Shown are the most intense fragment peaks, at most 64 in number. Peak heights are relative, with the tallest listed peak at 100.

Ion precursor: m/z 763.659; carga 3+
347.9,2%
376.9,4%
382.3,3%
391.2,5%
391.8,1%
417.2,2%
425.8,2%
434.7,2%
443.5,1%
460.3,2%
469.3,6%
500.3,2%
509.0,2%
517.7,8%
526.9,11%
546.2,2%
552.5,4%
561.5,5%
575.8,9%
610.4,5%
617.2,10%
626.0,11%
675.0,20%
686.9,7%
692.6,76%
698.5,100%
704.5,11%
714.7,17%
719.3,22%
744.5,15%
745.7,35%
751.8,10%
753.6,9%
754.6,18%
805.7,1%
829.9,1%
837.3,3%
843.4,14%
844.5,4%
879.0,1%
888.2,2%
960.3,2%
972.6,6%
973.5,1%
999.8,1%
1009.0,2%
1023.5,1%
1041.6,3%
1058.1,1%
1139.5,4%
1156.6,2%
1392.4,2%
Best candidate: (+229.16)-GRGPPS(+79.97)SSDS(+79.97)EPEAELER
Certainty: tentative, 40%
Alternatives: (+229.16)-GRGPPSSS(+79.97)DS(+79.97)EPEAELER (speculative, 30%); (+229.16)-GRGPPSS(+79.97)SDS(+79.97)EPEAELER (speculative, 25%)
Too few site-determining ions to place the modification firmly.
Taxon: Homo sapiens
Ions assigned, taking the likeliest candidate: b6-98^2 (382.3) | y3 (417.2) | b8-98^2 (469.3) | b9-98^2 (526.9) | b9^2 (575.8) | b10-98^2 (610.4) | y5 (617.2) | b11-98^2 (675.0) | y12^2 or b11-18^2 (714.7) | b13^2 (837.3) | y7 (843.4) | y8 (972.6) | y8+i (973.5) | b17-98^2 (1009.0) | y9-98 (1041.6) | y9 (1139.5) | y10-98 (1156.6)

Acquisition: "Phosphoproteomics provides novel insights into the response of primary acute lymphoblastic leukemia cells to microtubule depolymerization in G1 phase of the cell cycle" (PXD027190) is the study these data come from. The sample was obtained from Homo sapiens. Recorded for this sample: strain: ALL-5 primary acute lymphoblastic leukemia cells; material: cells (G1 phase, elutriated); health: acute lymphoblastic leukemia; medium: Iscove's Modified Dulbecco's Medium with supplements; extract: phosphopeptide enriched (TiO2 and Fe-NTA). Cleavage enzyme: trypsin. Analysis was carried out on Orbitrap Fusion Lumos. Fragment m/z values are accurate only to about 0.5.